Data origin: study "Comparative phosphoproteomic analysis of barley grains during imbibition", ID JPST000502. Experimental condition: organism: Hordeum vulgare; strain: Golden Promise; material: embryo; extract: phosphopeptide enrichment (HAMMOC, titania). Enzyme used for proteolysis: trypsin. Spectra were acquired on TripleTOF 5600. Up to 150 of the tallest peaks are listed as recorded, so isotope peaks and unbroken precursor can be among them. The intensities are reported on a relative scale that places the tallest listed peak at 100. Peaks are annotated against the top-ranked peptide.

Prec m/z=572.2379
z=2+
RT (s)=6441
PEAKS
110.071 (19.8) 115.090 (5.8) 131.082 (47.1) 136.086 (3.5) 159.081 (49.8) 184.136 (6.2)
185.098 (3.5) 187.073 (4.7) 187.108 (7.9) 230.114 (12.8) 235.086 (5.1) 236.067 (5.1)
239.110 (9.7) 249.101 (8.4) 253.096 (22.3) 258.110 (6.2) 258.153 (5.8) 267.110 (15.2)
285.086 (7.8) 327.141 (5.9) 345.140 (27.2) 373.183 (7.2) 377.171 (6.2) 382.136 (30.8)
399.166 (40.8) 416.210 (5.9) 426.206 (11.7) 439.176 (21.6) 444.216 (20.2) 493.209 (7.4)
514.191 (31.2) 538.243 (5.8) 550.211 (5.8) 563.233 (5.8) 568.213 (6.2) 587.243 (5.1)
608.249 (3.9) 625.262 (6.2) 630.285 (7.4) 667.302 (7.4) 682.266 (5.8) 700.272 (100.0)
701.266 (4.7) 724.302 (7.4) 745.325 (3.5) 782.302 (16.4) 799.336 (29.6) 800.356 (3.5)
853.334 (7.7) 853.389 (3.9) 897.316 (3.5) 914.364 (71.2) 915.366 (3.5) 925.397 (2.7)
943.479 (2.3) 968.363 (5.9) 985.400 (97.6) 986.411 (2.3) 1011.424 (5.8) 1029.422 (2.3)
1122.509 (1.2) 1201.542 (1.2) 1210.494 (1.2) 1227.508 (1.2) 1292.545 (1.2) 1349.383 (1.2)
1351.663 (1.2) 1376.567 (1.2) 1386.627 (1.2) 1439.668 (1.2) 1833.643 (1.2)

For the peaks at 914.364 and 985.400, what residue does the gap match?
The observed gap, 71.036, agrees with the residue mass of alanine (A), 71.037.

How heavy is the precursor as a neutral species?
The m/z less the proton mass (1.00728), all multiplied by 2, is 1142.461 Da.

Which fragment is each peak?
ion	m/z
y3	399.166
y4	514.191
y5	700.272
y6	799.336
y7	914.364
y8	985.400
y8++	493.209
b3	230.114
b4	345.140
b5	444.216
b6	630.285
b7	745.325
b9	1011.424
y3-NH3	382.136
y5-H2O	682.266
y6-NH3	782.302
y8-NH3	968.363
b5-H2O	426.206
a2	131.082
parent-H2O++	563.233
AD internal	187.073
HE-H2O internal	249.101
DH internal	253.096
AAD internal	258.110
HE internal	267.110
WDH internal	439.176
VWDH internal	538.243
imm. H	110.071
y7 iso1	915.366
y8 iso1	986.411

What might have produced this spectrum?
SAADVWDHEN (99%)

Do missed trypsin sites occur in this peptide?
There are none.

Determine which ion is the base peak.
For m/z 700.272, the assignment is y5: the last 5 residues (WDHEN), charge 1+.

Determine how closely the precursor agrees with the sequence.
m/z (calc) = 572.2387; error = -1.4 ppm.